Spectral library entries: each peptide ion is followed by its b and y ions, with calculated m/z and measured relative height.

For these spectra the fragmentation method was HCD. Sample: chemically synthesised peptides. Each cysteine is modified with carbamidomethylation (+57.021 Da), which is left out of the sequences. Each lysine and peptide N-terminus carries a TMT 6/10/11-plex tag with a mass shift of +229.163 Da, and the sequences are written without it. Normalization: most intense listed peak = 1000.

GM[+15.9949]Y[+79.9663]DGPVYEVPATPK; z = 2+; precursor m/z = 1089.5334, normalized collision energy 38
473.328 (1000)[y2] 742.466 (580)[y5] 574.376 (150)[y3] 376.276 (140)[y1] 792.284 (100)[b4] 841.534 (80)[y6] 287.192 (70)[b1] 849.305 (50)[b5] 1045.426 (50)[b7] 1386.783 (50)[y11]
1337.532 (40)[b9] 434.227 (30)[b2] 645.413 (30)[y4] 1133.640 (30)[y8] 970.577 (20)[y7] 1208.490 (20)[b8] 1436.601 (20)[b10] 677.257 (10)[b3] 1329.762 (10)[y10]

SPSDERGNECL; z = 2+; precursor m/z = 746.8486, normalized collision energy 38
616.314 (1000)[b4] 317.202 (800)[b1] 877.383 (780)[y7] 1176.495 (420)[y10] 601.286 (270)[b9^2+] 292.133 (210)[y2] 745.357 (160)[b5] 451.232 (150)[b6^2+] 681.301 (150)[b10^2+] 748.341 (150)[y6]
501.287 (70)[b3] 536.765 (60)[b8^2+] 132.102 (30)[y1] 479.743 (30)[b7^2+] 992.410 (30)[y8] 1079.442 (30)[y9] 588.751 (20)[y10^2+] 421.175 (10)[y3] 958.479 (10)[b7]

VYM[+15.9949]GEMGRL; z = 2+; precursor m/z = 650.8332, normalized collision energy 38
329.239 (1000)[b1] 476.265 (460)[y4] 492.302 (390)[b2] 662.329 (280)[y6] 585.286 (220)[b8^2+] 825.401 (210)[b5] 132.102 (90)[y1] 639.337 (90)[b3] 696.359 (90)[b4] 972.428 (90)[y8]
288.203 (70)[y2] 345.224 (70)[y3] 956.442 (60)[b6] 605.308 (50)[y5] 809.364 (40)[y7]

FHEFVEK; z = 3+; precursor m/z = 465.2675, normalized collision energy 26
505.318 (1000)[y2] 322.174 (880)[b3^2+] 395.708 (810)[b4^2+] 604.387 (580)[y3] 643.340 (360)[b3] 514.298 (340)[b2] 376.276 (310)[y1] 751.455 (220)[y4] 257.652 (190)[b2^2+] 445.242 (180)[b5^2+]
790.409 (120)[b4] 509.763 (70)[b6^2+] 377.239 (60)[b1] 302.697 (50)[y3^2+] 880.498 (30)[y5] 376.231 (20)[y4^2+] 889.477 (10)[b5]

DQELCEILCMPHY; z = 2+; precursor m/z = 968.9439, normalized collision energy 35
1004.456 (1000)[b6] 416.193 (840)[y3] 319.140 (730)[y2] 1117.540 (570)[b7] 715.382 (400)[b4] 1230.624 (370)[b8] 602.298 (350)[b3] 345.197 (290)[b1] 875.413 (230)[b5] 1390.654 (200)[b9]
473.256 (100)[b2] 707.264 (80)[y5] 1521.695 (70)[b10] 547.233 (50)[y4] 820.348 (50)[y6] 878.407 (30)[b12^2+]

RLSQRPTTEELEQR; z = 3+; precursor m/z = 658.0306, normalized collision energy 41
303.178 (1000)[y2] 175.119 (990)[y1] 714.394 (590)[b10^2+] 1102.537 (550)[y9] 835.457 (350)[b12^2+] 899.486 (270)[b13^2+] 545.304 (240)[y4] 649.873 (190)[b9^2+] 674.347 (190)[y5] 904.437 (190)[y7]
386.271 (180)[b1] 1005.485 (170)[y8] 435.777 (150)[b5^2+] 803.389 (150)[y6] 793.910 (140)[y13^2+] 770.936 (130)[b11^2+] 586.387 (80)[b3] 193.639 (70)[b1^2+] 293.697 (70)[b3^2+] 432.220 (60)[y3]
737.368 (40)[y12^2+] 499.355 (30)[b2] 693.852 (30)[y11^2+]

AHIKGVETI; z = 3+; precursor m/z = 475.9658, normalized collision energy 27
597.374 (1000)[b7^2+] 532.853 (689)[b6^2+] 454.808 (552)[b4^2+] 233.150 (500)[y2] 438.266 (396)[b2] 647.898 (327)[b8^2+] 132.102 (276)[y1] 483.318 (224)[b5^2+] 219.637 (86)[b2^2+] 362.192 (69)[y3]
276.179 (34)[b3^2+] 301.207 (34)[b1] 875.540 (34)[y6]